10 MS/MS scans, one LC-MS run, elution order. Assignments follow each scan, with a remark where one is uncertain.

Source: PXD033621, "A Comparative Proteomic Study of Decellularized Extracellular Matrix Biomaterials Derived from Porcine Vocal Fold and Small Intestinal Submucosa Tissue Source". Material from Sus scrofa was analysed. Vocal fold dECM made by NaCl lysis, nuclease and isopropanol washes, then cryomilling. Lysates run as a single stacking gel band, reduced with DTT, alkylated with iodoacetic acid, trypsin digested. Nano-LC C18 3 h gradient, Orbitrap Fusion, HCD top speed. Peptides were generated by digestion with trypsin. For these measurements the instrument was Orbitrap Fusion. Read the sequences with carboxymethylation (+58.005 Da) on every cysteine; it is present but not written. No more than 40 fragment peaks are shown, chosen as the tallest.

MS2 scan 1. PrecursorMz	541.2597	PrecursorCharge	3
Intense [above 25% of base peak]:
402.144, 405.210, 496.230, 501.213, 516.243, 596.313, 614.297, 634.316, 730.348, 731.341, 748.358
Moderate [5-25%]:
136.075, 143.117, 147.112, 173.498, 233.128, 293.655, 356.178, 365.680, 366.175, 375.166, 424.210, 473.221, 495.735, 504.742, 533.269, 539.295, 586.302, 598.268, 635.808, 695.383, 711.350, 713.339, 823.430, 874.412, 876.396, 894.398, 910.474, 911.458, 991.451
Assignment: TM[+31.9898]HVLPYNTQGNSK
P(correct): 85%
Also possible: none of these (prob. 15%)
What each peak is: 136.08 imm. Y | 147.11 y1 | 356.18 b6²⁺ | 365.68 y7-H2O²⁺ | 375.17 internal-PYN | 402.14 b3 | 405.21 y4 | 473.22 a4 | 495.74 y9-H2O²⁺ | 496.23 y9-NH3²⁺ | 501.21 b4 | 504.74 y9²⁺ | 516.24 y5-NH3 | 533.27 y5 | 586.30 a5 | 614.30 b5 | 634.32 y6 | 711.35 b6 | 730.35 y7-H2O | 748.36 y7 | 874.41 b7 | 894.40 y8-NH3 | 991.45 y9-NH3

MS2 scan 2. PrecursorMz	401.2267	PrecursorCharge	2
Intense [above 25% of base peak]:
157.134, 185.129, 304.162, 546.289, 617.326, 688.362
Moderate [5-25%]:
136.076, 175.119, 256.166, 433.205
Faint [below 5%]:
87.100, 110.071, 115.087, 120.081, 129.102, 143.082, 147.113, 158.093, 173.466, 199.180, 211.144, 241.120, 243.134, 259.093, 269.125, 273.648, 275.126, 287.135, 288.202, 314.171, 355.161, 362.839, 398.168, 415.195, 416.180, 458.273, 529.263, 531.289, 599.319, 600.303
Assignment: LAALEER
P(correct): 90%
What each peak is: 115.09 internal-AA-CO | 143.08 internal-AA | 157.13 a2 | 158.09 y1-NH3 | 175.12 y1 | 185.13 b2 | 243.13 internal-LE | 256.17 b3 | 259.09 internal-EE | 273.65 y4²⁺ | 287.14 y2-NH3 | 304.16 y2 | 314.17 internal-ALE | 415.20 y3-H2O | 416.18 y3-NH3 | 433.21 y3 | 529.26 y4-NH3 | 546.29 y4 | 599.32 y5-H2O | 600.30 y5-NH3 | 617.33 y5 | 688.36 y6

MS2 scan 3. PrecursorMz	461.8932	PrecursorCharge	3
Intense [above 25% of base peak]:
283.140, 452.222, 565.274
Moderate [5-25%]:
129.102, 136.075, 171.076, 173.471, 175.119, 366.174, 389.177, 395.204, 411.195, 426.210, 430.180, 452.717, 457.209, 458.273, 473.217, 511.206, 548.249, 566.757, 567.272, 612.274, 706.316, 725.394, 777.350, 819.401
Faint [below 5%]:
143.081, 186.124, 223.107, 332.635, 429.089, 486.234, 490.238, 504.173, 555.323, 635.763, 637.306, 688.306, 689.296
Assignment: GKQGDYGIP[+15.9949]GYGR
P(correct): 90%
What each peak is: 136.08 imm. Y | 143.08 internal-P[+15.9949]G-CO | 171.08 internal-P[+15.9949]G | 175.12 y1 | 186.12 b2 | 283.14 y5²⁺ | 395.20 y3 | 452.22 y4 | 486.23 b5 | 548.25 y5-NH3 | 565.27 y5 | 688.31 b7-H2O | 689.30 b7-NH3 | 706.32 b7 | 819.40 b8

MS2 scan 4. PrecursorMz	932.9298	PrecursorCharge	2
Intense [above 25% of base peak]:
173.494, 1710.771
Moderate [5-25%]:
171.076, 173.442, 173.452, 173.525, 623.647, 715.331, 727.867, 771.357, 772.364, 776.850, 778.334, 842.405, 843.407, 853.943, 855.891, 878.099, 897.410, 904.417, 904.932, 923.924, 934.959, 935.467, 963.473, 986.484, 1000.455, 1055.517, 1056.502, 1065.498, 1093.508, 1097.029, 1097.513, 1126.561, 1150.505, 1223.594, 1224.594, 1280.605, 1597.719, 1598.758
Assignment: GPP[+15.9949]GP[+15.9949]M[+15.9949]GPP[+15.9949]GLAGPP[+15.9949]GESGR
P(correct): 35%
Also possible: none of these (prob. 65%)
What each peak is: 715.33 y7 | 772.36 y8 | 843.41 y9 | 855.89 y18²⁺ | 904.42 y19²⁺ | 923.92 parent-H2O²⁺ | 1065.50 a12 | 1093.51 b12 | 1126.56 y12 | 1150.51 b13 | 1223.59 y13 | 1224.59 y13+i | 1280.61 y14 | 1597.72 y17 | 1710.77 y18

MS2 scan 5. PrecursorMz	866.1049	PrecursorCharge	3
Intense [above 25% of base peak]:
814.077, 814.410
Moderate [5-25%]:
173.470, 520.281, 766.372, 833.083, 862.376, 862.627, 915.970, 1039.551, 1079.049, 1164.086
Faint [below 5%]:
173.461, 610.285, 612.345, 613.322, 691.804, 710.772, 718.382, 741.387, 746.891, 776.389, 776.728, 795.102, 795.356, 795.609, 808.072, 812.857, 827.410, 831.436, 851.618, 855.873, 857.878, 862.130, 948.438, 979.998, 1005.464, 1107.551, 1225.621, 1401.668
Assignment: VGP[+15.9949]P[+15.9949]GPTGAP[+15.9949]GPAGPLGEP[+15.9949]GKEGPP[+15.9949]GLR
P(correct): 35%
Also possible: none of these (prob. 65%)
What each peak is: 520.28 y10²⁺ | 612.35 y6 | 718.38 y14²⁺ | 741.39 y7 | 746.89 y15²⁺ | 766.37 b9 | 776.39 y25³⁺ | 776.73 y25³⁺+i | 814.08 y26³⁺ | 814.41 y26³⁺+i | 833.08 y27³⁺ | 915.97 y19²⁺ | 980.00 y21²⁺ | 1039.55 y10 | 1079.05 y23²⁺ | 1107.55 y24²⁺ | 1164.09 y25²⁺ | 1225.62 y12

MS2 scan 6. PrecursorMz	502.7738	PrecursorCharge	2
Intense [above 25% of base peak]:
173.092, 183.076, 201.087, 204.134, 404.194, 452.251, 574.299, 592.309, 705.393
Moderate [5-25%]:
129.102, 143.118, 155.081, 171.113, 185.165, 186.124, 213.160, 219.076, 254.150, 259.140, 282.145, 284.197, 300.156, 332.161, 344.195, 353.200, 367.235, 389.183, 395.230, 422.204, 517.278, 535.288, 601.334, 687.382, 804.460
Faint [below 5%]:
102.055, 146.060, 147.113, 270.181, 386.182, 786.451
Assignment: EAVLGLW[+31.9898]GK
P(correct): 90%
What each peak is: 102.06 a1 | 129.10 y1-H2O | 143.12 internal-AV-CO | 147.11 y1 | 171.11 internal-AV | 173.09 a2 | 183.08 b2-H2O | 185.17 internal-VL-CO | 186.12 y2-H2O | 201.09 b2 | 204.13 y2 | 213.16 internal-VL | 270.18 internal-VLG | 282.15 b3-H2O | 284.20 internal-AVL | 300.16 b3 | 332.16 internal-LW[+31.9898] | 353.20 y6²⁺ | 389.18 internal-GLW[+31.9898] | 395.23 b4-H2O | 404.19 y3-H2O | 422.20 y3 | 452.25 b5-H2O | 517.28 y4-H2O | 535.29 y4 | 592.31 y5 | 705.39 y6 | 804.46 y7

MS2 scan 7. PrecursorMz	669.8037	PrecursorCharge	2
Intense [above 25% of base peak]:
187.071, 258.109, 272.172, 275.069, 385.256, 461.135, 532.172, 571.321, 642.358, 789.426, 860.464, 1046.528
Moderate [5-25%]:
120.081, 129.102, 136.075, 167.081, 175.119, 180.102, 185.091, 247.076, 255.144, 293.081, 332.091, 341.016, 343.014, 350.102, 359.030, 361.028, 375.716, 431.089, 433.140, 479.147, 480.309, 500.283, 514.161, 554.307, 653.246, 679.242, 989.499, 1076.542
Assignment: EM[+31.9898]GEAFAADIPR
P(correct): 90%
What each peak is: 120.08 imm. F | 175.12 y1 | 187.07 internal-GE | 255.14 y2-NH3 | 258.11 internal-GEA | 272.17 y2 | 275.07 b2-H2O | 293.08 b2 | 332.09 b3-H2O | 350.10 b3 | 385.26 y3 | 461.14 b4-H2O | 479.15 b4 | 500.28 y4 | 532.17 b5-H2O | 571.32 y5 | 642.36 y6 | 679.24 b6-H2O | 789.43 y7 | 860.46 y8 | 989.50 y9 | 1046.53 y10

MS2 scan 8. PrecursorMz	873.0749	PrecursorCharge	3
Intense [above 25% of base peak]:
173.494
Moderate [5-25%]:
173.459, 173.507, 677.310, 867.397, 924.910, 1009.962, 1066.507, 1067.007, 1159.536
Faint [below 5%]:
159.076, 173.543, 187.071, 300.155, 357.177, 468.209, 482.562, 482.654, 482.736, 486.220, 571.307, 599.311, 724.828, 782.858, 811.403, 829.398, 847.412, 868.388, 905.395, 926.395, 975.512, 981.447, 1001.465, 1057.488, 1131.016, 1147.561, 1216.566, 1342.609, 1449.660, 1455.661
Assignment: GELGEIGLDGLDGEDGDKGLP[+15.9949]GTSGDK
P(correct): 65%
Also possible: none of these (prob. 35%)
What each peak is: 159.08 a2 | 187.07 b2 | 300.16 b3 | 357.18 b4 | 468.21 b5-H2O | 486.22 b5 | 677.31 y7 | 724.83 y15²⁺ | 829.40 y9-H2O | 847.41 y9 | 867.40 y18²⁺ | 924.91 y19²⁺ | 975.51 y10 | 981.45 y20²⁺ | 1009.96 y21²⁺ | 1066.51 y22²⁺ | 1067.01 y22²⁺+i | 1131.02 y23²⁺ | 1147.56 y12 | 1159.54 y24²⁺

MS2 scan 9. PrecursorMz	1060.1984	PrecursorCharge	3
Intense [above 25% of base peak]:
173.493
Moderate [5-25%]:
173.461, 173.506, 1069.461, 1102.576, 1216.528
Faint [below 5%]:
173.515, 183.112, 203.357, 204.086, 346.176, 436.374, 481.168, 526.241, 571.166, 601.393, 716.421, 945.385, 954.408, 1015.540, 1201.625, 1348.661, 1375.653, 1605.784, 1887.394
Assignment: VTYLTAQGDPAEEVVGTVM[+15.9949]VSGNQN[+0.9840]DLLLK
P(correct): 80%
Also possible: none of these (prob. 20%)
What each peak is: 183.11 b2-H2O | 346.18 b3-H2O | 601.39 y5 | 716.42 y6 | 1015.54 y9 | 1102.58 y10 | 1201.63 y11 | 1348.66 y12 | 1375.65 b13 | 1605.78 y15

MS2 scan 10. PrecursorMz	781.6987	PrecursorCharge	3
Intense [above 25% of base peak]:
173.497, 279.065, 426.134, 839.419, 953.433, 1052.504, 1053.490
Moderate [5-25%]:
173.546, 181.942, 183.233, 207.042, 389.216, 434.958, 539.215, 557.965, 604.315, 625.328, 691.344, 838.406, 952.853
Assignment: DM[+31.9898]FLQPDLDALVDFSTNNQK
P(correct): 40%
Also possible: none of these (prob. 60%)
What each peak is: 279.07 b2 | 389.22 y3 | 426.13 b3 | 539.22 b4 | 604.32 y5 | 691.34 y6 | 838.41 y7 | 953.43 y8 | 1052.50 y9